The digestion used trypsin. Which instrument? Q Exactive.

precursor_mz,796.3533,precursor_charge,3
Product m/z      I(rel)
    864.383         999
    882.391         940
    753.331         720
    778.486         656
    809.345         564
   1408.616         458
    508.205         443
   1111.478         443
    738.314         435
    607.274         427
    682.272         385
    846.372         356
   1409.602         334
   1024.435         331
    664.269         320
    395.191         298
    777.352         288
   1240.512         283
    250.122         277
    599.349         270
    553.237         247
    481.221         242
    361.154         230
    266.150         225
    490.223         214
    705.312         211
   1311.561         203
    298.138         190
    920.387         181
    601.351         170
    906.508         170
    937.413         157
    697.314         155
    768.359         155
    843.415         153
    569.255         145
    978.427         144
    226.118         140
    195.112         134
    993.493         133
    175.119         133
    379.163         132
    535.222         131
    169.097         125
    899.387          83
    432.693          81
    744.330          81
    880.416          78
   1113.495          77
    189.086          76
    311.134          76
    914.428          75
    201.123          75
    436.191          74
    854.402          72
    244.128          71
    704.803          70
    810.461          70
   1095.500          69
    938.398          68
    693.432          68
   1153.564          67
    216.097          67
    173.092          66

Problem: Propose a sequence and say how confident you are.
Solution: EQSHAEISPPAESSQAMVEECK, 99%

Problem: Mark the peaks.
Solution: 250.122 = y2 +CK | 379.163 = y3 +E | 508.205 = y4 +E | 607.274 = y5 +V | 738.314 = y6 +M | 809.345 = y7 +A | 937.413 = y8 +Q | 1024.435 = y9 +S | 1111.478 = y10 +S | 1240.512 = y11 +E | 1311.561 = y12 +A | 1408.616 = y13 +P | 704.803 = y13++ | 753.331 = y14++ +P | 553.237 = b5 | 682.272 = b6 +E | 882.391 = b8 +IS | 490.223 = b9++ +P | 361.154 = y3-H2O | 920.387 = y8-NH3 | 744.330 = y14-H2O++ | 535.222 = b5-H2O | 664.269 = b6-H2O | 777.352 = b7-H2O | 864.383 = b8-H2O | 432.693 = b8-H2O++ | 481.221 = b9-H2O++ | 854.402 = a8 | 169.097 = internal-PA | 195.112 = internal-PP | 201.123 = internal-IS | 216.097 = internal-QS | 266.150 = internal-PPA | 298.138 = internal-PAE | 395.191 = internal-PPAE | 569.255 = internal-PPAESS

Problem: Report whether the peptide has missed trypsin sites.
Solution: No missed cleavages.

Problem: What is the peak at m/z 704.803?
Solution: At m/z 704.803 the ion is y13++, which denotes the last 13 residues (PAESSQAMVEECK), charge 2+.

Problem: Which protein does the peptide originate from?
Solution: A-kinase anchoring protein 12 (AKAP12, F7FKM0, Macaca mulatta), residues 246 to 267 (other genes whose proteins hold it: 1).

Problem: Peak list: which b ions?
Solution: b5, b6, b8 and b9.